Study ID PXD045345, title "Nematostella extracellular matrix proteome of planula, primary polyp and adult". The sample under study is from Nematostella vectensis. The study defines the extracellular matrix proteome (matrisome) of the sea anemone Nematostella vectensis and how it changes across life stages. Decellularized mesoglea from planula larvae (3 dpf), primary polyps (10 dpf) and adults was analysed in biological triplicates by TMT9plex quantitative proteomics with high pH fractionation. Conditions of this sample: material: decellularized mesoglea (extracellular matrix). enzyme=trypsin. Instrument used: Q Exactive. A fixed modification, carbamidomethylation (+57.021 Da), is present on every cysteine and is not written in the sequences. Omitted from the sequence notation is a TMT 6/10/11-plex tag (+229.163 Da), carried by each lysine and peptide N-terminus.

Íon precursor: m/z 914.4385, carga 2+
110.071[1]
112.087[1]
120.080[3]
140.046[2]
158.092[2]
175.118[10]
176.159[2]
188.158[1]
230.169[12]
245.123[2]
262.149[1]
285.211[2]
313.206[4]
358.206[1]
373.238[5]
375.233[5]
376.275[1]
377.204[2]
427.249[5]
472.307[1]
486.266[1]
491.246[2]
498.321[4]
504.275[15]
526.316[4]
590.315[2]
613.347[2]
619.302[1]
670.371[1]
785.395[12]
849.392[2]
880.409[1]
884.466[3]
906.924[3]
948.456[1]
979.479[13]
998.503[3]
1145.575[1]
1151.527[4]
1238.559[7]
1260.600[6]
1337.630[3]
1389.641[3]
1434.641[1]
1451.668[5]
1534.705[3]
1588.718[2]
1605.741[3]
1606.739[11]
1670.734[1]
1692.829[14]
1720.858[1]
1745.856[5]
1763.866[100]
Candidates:
1. M(ox)NVSGDVNFDELSR - 0.99
Elemental formula: C73[13C]4H123N20[15N]O28S | Monoisotopic mass: 1826.8672 Da | Mass error: -2.6 ppm | Share of listed intensity explained: 46% | Organism: Nematostella vectensis | Stretches of unproven order: G5-D6, N8-F9
Explained peaks: 112.087 R-17 immonium | 120.080 F immonium | 158.092 y1-17 | 175.118 y1 | 230.169 cleaved tag | 245.123 y2-17 | 262.149 y2 | 358.206 y3-17 | 375.233 y3 | 377.204 b1 | 427.249 b2-64 | 486.266 y4-18 | 491.246 b2 | 504.275 y4 | 526.316 b3-64 | 590.315 b3 | 613.347 b4-64 | 619.302 y5 | 670.371 b5-64 | 785.395 b6-64 | 849.392 b6 | 880.409 y7 | 884.466 b7-64 | 948.456 b7 | 979.479 y8 | 998.503 b8-64 | 1145.575 b9-64 | 1151.527 y10 | 1238.559 y11 | 1260.600 b10-64 | 1337.630 y12 | 1389.641 b11-64 | 1434.641 y13-17 | 1451.668 y13